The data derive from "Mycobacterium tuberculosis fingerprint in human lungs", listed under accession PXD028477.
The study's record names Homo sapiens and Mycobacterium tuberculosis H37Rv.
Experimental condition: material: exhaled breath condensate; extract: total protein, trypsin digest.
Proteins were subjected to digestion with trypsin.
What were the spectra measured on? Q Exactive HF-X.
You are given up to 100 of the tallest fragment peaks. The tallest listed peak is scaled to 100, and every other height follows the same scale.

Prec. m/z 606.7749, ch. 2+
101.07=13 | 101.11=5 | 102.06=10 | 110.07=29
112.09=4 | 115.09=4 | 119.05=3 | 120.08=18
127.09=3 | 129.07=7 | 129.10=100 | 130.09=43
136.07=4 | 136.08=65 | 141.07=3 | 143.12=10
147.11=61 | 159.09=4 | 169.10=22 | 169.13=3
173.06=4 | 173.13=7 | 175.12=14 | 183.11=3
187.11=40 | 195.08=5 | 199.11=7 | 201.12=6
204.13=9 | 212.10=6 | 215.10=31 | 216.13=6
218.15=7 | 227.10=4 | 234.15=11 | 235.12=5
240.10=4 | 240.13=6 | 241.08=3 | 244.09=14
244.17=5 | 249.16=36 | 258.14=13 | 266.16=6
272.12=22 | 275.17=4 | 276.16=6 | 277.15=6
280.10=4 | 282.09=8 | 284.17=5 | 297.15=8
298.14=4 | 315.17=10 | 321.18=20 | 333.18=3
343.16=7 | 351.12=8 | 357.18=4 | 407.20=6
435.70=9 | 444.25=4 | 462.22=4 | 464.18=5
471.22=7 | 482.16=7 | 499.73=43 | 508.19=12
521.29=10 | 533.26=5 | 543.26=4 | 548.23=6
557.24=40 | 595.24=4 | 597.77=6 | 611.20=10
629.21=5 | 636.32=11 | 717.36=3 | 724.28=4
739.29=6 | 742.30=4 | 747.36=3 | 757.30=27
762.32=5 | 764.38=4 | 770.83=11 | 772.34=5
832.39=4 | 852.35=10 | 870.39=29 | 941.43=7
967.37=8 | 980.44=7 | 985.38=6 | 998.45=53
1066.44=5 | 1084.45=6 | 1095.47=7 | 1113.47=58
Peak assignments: none
ID: no confident match